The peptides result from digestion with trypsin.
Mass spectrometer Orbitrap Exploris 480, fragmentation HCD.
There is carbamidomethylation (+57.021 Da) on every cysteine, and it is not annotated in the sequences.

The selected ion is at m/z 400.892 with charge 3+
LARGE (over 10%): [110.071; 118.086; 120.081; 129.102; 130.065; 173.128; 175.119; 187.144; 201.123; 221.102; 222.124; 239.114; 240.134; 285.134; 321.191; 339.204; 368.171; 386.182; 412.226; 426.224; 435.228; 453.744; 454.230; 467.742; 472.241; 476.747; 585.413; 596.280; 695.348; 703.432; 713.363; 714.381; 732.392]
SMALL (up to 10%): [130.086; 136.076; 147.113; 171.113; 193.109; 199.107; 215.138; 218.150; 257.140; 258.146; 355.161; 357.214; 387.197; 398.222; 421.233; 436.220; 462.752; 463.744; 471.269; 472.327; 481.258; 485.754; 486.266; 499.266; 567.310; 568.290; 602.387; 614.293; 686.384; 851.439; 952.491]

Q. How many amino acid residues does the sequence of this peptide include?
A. It has 10 residues.

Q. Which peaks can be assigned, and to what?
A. immonium H = 110.07, y1 = 118.09, immonium F = 120.08, internal-TL-CO = 187.14, internal-TL = 215.14, internal-HT-H2O = 221.10, internal-HT = 239.11, b2-H2O = 240.13, internal-FH-CO = 257.14, b2 = 258.15, internal-FH = 285.13, b3-H2O = 339.20, b3 = 357.21, internal-FHT-H2O = 368.17, internal-FHT = 386.18, internal-IFH = 398.22, b7-H2O++ = 426.22, b7++ = 435.23, b4-H2O = 454.23, b4 = 472.24, b8-H2O++ = 476.75, b8++ = 485.75, internal-IFHT = 499.27, b5-H2O = 567.31, b6-H2O = 714.38, b6 = 732.39, b7-H2O = 851.44, b8-H2O = 952.49

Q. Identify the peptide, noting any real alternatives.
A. EKVDIFHTLV
Confidence in the match: very strong

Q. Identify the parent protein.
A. Intraflagellar transport protein 27 homolog (Ift27, Q9D0P8), residues 177 to 186.

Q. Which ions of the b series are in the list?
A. b2, b3, b4, b6, b7 and b8.

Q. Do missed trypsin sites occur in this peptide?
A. 1, after K2.